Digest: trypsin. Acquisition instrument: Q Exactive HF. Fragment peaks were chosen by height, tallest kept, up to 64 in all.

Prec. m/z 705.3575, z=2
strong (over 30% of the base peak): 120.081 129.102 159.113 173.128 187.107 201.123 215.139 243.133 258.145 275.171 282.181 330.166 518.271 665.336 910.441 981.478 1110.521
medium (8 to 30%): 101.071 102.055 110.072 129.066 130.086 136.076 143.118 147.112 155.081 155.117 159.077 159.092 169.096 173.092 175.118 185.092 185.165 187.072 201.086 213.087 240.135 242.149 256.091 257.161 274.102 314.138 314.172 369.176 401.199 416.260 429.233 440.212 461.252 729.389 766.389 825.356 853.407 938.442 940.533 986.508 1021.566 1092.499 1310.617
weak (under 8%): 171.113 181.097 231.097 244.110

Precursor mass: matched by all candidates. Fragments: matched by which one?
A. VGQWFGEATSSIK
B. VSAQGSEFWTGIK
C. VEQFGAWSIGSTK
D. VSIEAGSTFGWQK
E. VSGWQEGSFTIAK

Answer: D

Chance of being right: 0.99
Peak assignments: 101.071 [immonium Q]; 102.055 [immonium E]; 120.081 [immonium F]; 129.066 [internal AG]; 129.102 [y1-H2O]; 130.086 [y1-NH3]; 147.112 [y1]; 159.092 [immonium W]; 159.113 [a2]; 169.096 [b2-H2O]; 173.092 [internal EA-CO]; 173.128 [internal SI-CO]; 187.107 [b2]; 201.086 [internal EA]; 201.123 [internal SI]; 215.139 [internal IE-CO]; 243.133 [internal IE]; 244.110 [internal GW]; 257.161 [y2-H2O]; 258.145 [y2-NH3]; 275.171 [y2]; 282.181 [b3-H2O]; 314.172 [internal IEA]; 330.166 [internal SIE]; 401.199 [internal SIEA]; 429.233 [b4]; 461.252 [y3]; 518.271 [y4]; 665.336 [y5]; 766.389 [y6]; 910.441 [y8]; 981.478 [y9]; 1092.499 [y10-H2O]; 1110.521 [y10]